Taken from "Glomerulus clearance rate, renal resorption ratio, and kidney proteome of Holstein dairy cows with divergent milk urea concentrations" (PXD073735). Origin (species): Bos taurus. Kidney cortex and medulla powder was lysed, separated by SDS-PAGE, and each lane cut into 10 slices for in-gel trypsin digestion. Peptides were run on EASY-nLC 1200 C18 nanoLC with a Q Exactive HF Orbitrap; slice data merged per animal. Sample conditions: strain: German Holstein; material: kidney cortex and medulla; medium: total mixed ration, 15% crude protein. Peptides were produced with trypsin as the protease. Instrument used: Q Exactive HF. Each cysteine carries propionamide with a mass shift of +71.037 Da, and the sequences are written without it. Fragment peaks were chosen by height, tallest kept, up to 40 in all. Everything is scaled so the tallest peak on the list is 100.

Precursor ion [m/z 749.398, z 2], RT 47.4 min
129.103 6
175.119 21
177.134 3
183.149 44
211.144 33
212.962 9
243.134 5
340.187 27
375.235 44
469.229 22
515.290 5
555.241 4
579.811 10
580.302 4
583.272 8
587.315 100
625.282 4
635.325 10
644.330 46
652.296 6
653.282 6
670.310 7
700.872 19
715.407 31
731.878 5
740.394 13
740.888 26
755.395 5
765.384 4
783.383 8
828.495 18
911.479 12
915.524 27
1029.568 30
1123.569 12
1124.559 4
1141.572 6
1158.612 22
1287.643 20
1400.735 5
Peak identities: {"y1": 175.119, "a2": 183.149, "b2": 211.144, "internal-LE": 243.134, "b3": 340.187, "y3": 375.235, "b4": 469.229, "y9(2+)": 515.290, "y10(2+)": 579.811, "b5": 583.272, "y5": 587.315, "y11-18(2+)": 635.325, "y11(2+)": 644.330, "b6-18": 652.296, "b6-17": 653.282, "b6": 670.310, "y12(2+)": 700.872, "y6": 715.407, "precursor-18(2+)": 740.394, "precursor-17(2+)": 740.888, "a7": 755.395, "b7-18": 765.384, "b7": 783.383, "y7": 828.495, "b8": 911.479, "y8": 915.524, "y9": 1029.568, "b10": 1123.569, "y10": 1158.612, "y11": 1287.643, "y12": 1400.735}
Sequences that fit:
1. PLEENSLKPDSLR	0.99
PTMs: none; Formula: C64H108N18O23; Calculated mass: 1496.7835 Da; Backbone bonds with an ion: 10 of 12; Measured neutral mass: 1496.781 Da; Cleavage: one end was not made by the enzyme